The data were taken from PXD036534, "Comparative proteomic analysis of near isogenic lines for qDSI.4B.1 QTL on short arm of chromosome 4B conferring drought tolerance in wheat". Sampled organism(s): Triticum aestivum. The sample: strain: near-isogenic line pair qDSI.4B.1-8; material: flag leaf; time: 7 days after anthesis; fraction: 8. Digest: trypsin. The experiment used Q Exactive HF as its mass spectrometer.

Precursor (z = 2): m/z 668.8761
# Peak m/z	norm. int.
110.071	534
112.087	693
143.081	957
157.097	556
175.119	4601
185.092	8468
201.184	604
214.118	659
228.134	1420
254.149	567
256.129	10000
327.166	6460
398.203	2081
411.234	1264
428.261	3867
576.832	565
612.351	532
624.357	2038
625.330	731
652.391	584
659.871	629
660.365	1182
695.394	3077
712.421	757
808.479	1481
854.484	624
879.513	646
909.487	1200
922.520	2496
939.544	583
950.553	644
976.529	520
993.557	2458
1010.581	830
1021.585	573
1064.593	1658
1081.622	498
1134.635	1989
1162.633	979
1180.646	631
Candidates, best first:
1) [Acetyl]-AAAAANLAGRPGVR	99%
Mods: acetylation on the N-terminus | Molecular formula: C56H97N21O17 | Theoretical neutral mass: 1335.7371 Da | Mass error: +0.4 ppm | Explained intensity: 92% | Bonds covered: 8 of 13 | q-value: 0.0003 | Precursor neutral mass: 1335.738 Da | Order not shown by the fragments: N6-L7, A8-R10, P11-V13
Labelled peaks: [(256.129, "b(3)"), (185.092, "b(2)"), (327.166, "b(4)"), (175.119, "y(1)"), (428.261, "y(4)"), (695.394, "y(7)-NH3"), (922.520, "y(9)-NH3"), (993.557, "y(10)-NH3"), (398.203, "b(5)"), (624.357, "y(6)-NH3"), (1134.635, "a(13)"), (1064.593, "y(11)-NH3"), (808.479, "y(8)-NH3"), (228.134, "a(3)"), (411.234, "y(4)-NH3"), (909.487, "b(10)"), (660.365, "precursor-NH3 2+"), (1162.633, "b(13)"), (143.081, "internal AA"), (1010.581, "y(10)"), (712.421, "y(7)"), (625.330, "b(7)"), (112.087, "immonium R-NH3"), (214.118, "internal AAA"), (659.871, "precursor-H2O 2+"), (939.544, "y(9)"), (254.149, "internal PGV"), (576.832, "y(12) 2+"), (157.097, "a(2)"), (612.351, "y(13) 2+"), (1081.622, "y(11)")]